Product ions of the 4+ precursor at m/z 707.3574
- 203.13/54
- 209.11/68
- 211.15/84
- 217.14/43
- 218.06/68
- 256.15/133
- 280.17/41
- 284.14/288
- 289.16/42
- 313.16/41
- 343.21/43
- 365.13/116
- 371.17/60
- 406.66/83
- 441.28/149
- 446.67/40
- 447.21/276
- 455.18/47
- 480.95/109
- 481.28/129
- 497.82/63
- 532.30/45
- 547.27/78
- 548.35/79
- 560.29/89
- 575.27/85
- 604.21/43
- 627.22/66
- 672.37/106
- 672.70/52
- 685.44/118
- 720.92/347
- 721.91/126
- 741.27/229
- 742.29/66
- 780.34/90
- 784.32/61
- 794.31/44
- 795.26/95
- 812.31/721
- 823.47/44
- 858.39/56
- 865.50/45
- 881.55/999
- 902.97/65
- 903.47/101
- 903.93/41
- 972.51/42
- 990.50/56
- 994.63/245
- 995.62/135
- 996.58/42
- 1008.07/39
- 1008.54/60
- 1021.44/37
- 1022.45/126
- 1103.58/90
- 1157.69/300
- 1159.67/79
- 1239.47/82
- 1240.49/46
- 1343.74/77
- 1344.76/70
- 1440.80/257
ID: AHC[+57.0215]EENAPLC[+57.0215]GFPWYLPVHFLIR
Match confidence: 99%
Theoretical neutral mass: 2825.3570 Da | Cleavages seen: 14 of 22 | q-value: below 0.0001 | Order not shown by the fragments: A1-H2, C3-E5, C10-G11, P17-V18, F20-R23
Interpreted peaks:
- 203.13/54 none
- 209.11/68 b2
- 211.15/84 int. PL
- 217.14/43 none
- 218.06/68 int. C[+57.0215]G
- 256.15/133 int. PW-CO
- 280.17/41 none
- 284.14/288 int. PW
- 289.16/42 none
- 313.16/41 none
- 343.21/43 y5^2+
- 365.13/116 int. C[+57.0215]GF
- 371.17/60 none
- 406.66/83 b7^2+
- 441.28/149 y7^2+
- 446.67/40 b8-NH3^2+
- 447.21/276 int. PWY
- 455.18/47 b8^2+
- 480.95/109 y11^3+
- 481.28/129 none
- 497.82/63 y8^2+
- 532.30/45 none
- 547.27/78 none
- 548.35/79 y4
- 560.29/89 int. PWYL
- 575.27/85 int. PLC[+57.0215]GF
- 604.21/43 none
- 627.22/66 b5
- 672.37/106 y10^2+
- 672.70/52 none
- 685.44/118 none
- 720.92/347 y11^2+
- 721.91/126 none
- 741.27/229 b6
- 742.29/66 none
- 780.34/90 none
- 784.32/61 none
- 794.31/44 b7-H2O
- 795.26/95 none
- 812.31/721 b7
- 823.47/44 none
- 858.39/56 none
- 865.50/45 none
- 881.55/999 y7
- 902.97/65 y14^2+
- 903.47/101 y14^2+ isotope
- 903.93/41 none
- 972.51/42 none
- 990.50/56 none
- 994.63/245 y8
- 995.62/135 none
- 996.58/42 none
- 1008.07/39 y16^2+
- 1008.54/60 none
- 1021.44/37 none
- 1022.45/126 b9
- 1103.58/90 none
- 1157.69/300 y9
- 1159.67/79 none
- 1239.47/82 b11
- 1240.49/46 none
- 1343.74/77 y10
- 1344.76/70 none
- 1440.80/257 y11

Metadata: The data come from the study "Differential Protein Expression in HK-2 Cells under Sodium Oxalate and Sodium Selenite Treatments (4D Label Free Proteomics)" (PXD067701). This one is from Homo sapiens. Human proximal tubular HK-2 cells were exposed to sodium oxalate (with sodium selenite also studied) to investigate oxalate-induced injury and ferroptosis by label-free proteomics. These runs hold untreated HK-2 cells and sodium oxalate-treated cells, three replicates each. Sample details: strain: HK-2; material: cells. Proteins were proteolysed with trypsin. MS instrument: Q Exactive | fragmentation: HCD.